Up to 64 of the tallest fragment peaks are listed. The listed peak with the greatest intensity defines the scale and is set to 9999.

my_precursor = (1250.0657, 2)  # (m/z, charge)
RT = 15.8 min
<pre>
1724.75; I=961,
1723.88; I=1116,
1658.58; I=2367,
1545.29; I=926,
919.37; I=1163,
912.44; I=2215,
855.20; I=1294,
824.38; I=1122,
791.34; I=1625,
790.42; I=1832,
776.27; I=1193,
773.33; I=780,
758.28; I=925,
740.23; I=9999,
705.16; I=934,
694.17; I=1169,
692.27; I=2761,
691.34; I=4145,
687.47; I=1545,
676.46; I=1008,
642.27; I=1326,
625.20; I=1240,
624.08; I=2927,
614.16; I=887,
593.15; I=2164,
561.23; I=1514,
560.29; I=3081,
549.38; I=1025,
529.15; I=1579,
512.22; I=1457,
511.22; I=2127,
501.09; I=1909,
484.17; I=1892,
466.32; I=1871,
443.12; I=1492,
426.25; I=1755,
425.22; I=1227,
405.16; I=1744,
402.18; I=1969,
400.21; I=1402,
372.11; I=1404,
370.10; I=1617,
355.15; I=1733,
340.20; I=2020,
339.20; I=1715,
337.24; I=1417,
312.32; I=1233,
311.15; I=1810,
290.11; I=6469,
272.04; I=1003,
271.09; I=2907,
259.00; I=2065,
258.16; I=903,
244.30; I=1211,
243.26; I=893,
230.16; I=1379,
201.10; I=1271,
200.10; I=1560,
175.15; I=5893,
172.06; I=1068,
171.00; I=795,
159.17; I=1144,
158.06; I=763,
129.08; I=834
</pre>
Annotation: 175.15: y1 +R, 402.18: y4 +GAV, 560.29: y6 +GT, 691.34: y7 +M, 790.42: y8 +V, 919.37: y9 +E, 1723.88: y16, 129.08: b2 +AG, 200.10: b3 +A, 705.16: b7, 776.27: b8 +A, 158.06: y1-NH3, 773.33: y8-NH3, 370.10: b5-H2O, 758.28: b8-H2O, 172.06: a3, 159.17: immonium W, 561.23: y6 M+1, 1724.75: y16 M+1
Putative peptide: AGATSMWASC(+57.02)C(+57.02)GLLNEVMGTGAVR [90%]
Modifications: carbamidomethylation on C10 and carbamidomethylation on C11; Precursor mass error: -0.2 ppm; Matched intensity: 28%; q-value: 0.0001; Order taken from the database: A1-G2, T4-W7, S9-N15, G19-T20, G21-V23

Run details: The protein sample was treated with trypsin for digestion. The peptides were measured on Orbitrap Fusion Lumos. Fragment masses are of low resolution, good to about 0.5 m/z.